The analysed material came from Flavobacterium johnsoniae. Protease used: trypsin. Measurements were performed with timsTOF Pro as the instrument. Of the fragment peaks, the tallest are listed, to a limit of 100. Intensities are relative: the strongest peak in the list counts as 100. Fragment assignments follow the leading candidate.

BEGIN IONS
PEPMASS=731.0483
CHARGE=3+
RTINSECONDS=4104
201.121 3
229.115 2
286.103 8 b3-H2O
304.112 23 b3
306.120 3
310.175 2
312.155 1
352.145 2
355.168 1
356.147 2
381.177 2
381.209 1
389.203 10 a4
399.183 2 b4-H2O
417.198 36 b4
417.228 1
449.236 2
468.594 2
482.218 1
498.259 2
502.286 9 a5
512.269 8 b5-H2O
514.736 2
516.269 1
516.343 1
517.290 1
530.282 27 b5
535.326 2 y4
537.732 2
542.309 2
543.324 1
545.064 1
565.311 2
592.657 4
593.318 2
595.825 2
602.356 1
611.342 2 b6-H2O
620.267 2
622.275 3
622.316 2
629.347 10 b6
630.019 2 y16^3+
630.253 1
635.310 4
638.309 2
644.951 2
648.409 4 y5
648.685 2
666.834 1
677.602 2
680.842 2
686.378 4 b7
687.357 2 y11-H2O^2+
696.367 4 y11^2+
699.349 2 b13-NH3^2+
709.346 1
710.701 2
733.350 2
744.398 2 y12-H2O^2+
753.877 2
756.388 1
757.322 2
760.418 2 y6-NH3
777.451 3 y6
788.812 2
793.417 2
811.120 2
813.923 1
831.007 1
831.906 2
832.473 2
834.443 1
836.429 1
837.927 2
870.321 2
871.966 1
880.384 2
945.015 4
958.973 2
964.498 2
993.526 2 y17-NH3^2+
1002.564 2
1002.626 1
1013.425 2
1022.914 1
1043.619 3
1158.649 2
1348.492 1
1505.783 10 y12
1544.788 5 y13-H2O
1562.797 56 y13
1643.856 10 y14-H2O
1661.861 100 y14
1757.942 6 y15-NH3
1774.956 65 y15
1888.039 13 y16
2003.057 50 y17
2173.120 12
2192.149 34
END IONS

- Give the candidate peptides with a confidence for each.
  STDLIVGNSFDHKEIQLFK
Conf.: firm
Other contenders: none found